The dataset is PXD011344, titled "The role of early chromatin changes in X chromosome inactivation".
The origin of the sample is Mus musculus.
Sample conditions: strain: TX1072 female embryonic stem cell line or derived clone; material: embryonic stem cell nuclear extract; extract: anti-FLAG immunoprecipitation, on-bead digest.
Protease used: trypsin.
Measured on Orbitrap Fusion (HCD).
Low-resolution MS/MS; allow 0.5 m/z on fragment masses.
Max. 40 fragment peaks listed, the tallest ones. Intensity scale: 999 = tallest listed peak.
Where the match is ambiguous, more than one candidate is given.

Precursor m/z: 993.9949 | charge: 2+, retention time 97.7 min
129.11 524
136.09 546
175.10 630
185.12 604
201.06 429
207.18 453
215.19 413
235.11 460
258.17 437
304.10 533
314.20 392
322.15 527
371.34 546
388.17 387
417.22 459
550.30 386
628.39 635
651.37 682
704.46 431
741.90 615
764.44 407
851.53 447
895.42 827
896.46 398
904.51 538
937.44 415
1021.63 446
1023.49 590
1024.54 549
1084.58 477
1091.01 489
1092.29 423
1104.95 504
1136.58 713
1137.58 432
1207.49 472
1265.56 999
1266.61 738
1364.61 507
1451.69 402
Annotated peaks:
129.11 → y(1)-H2O
207.18 → a(2)
235.11 → b(2)
304.10 → b(3)-H2O
322.15 → b(3)
417.22 → b(4)-H2O
550.30 → y(5)
651.37 → y(6)
704.46 → b(7)-H2O
764.44 → y(7)
851.53 → b(8)
895.42 → y(8)
896.46 → y(8) M+1
1023.49 → y(9)
1136.58 → y(10)
1137.58 → y(10) M+1
1265.56 → y(11)
1266.61 → y(11) M+1
1364.61 → y(12)
1451.69 → y(13)
Putative IDs:
  SFSLTSVELQMLTNSCVK, very strong, 99%
Modifications: none; Error: -2.5 ppm; Cleavages seen: 11 of 17; Source protein: Breakpoint cluster region protein (Bcr, Q6PAJ1); Residues: 870-887; Organism: Mus musculus; Residues the ladder does not order: S1-F2, L4-T5, N14-K18